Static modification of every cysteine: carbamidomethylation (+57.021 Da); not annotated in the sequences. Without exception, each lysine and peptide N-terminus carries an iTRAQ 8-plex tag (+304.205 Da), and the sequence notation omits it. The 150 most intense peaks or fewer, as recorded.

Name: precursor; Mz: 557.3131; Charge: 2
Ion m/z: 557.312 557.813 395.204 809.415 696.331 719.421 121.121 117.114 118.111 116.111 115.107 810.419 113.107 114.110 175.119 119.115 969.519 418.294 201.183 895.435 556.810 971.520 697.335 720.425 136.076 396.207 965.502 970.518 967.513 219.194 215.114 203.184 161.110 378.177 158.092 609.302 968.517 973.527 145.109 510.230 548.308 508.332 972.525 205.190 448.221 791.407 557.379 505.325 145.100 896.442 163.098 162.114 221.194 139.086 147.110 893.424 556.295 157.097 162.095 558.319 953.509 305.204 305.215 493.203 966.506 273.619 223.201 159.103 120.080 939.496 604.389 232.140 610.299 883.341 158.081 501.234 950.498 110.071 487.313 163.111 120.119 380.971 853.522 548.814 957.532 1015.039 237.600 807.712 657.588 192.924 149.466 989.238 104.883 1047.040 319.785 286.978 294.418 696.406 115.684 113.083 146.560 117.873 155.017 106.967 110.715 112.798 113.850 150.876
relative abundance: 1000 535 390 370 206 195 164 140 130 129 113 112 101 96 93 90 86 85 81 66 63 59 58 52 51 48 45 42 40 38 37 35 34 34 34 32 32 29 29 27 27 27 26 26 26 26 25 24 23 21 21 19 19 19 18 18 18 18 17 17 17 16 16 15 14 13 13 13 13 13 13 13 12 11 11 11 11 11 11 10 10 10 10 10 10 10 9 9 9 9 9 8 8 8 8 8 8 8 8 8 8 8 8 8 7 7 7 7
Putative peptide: LSVDYGR
Probability: 99%
Modifications: only the fixed ones; Theoretical neutral mass: 1112.6133 Da; Explained intensity: 68%; Order taken from the database: none
Assigned peaks:
reporter ion: 113.107
reporter ion: 114.110
reporter ion: 115.107
reporter ion: 116.111
reporter ion: 117.114
reporter ion: 118.111
reporter ion: 119.115
reporter ion: 120.119
reporter ion: 121.121
immonium Y: 136.076
y(1)-NH3: 158.092
y(1): 175.119
y(2)-NH3: 215.114
y(2): 232.140
whole tag: 305.215
y(3)-NH3: 378.177
y(3): 395.204
y(3) iso1: 396.207
b(1): 418.294
b(2)-H2O: 487.313
y(4)-NH3: 493.203
b(2): 505.325
y(4): 510.230
prec-H2O 2+: 548.308
prec-H2O 2+ iso1: 548.814
prec 2+: 557.312
prec 2+ iso1: 557.813
prec 2+ iso2: 558.319
b(3): 604.389
y(5): 609.302
y(5) iso1: 610.299
y(6): 696.331
y(6) iso1: 697.335
b(4): 719.421
b(4) iso1: 720.425
b(6): 939.496

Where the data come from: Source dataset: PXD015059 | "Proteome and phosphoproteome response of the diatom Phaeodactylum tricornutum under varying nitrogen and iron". Species sampled: Phaeodactylum tricornutum. The sample: material: cells; fraction: fraction 4. The peptides were measured on LTQ Orbitrap Velos.